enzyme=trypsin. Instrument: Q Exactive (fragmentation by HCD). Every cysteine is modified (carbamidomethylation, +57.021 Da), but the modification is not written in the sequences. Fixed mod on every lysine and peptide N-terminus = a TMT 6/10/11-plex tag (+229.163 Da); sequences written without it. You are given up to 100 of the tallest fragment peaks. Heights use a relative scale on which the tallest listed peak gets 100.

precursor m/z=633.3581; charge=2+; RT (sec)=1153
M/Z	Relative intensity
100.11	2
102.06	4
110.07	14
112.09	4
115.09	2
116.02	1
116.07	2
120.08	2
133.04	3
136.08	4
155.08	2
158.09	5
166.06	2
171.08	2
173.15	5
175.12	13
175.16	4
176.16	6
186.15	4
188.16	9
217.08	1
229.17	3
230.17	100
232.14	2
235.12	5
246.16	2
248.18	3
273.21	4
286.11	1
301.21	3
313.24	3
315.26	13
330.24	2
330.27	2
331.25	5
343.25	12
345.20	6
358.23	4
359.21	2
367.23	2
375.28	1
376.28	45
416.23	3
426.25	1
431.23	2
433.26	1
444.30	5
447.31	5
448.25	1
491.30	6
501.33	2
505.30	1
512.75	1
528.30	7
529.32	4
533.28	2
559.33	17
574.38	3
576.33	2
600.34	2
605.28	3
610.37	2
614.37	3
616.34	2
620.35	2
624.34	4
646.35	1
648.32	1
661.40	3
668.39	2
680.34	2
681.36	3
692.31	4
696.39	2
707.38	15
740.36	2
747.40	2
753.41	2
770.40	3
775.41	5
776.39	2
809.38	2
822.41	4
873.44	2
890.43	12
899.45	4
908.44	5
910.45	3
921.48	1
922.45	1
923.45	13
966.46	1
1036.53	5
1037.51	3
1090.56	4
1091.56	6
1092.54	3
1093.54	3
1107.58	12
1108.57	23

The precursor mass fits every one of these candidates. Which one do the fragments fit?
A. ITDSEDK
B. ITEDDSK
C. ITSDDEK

A; ITDSEDK. In terms of matched b and y ions, the counts are 11 for A, 6 for B and 8 for C.

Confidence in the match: good
Fragment annotation: 376.28 = y(1) +K; 491.30 = y(2) +D; 620.35 = y(3) +E; 707.38 = y(4) +S; 822.41 = y(5) +D; 923.45 = y(6) +T; 343.25 = b(1) +I; 444.30 = b(2) +T; 559.33 = b(3) +D; 775.41 = b(5) +SE; 890.43 = b(6) +D; 315.26 = a(1); 102.06 = imm. E; 230.17 = tag ion
Likely co-fragmented peptide: DMESPTK, charge 2, m/z 633.34; its peaks: 574.38 = y(3); 605.28 = b(3); 661.40 = y(4); 692.31 = b(4)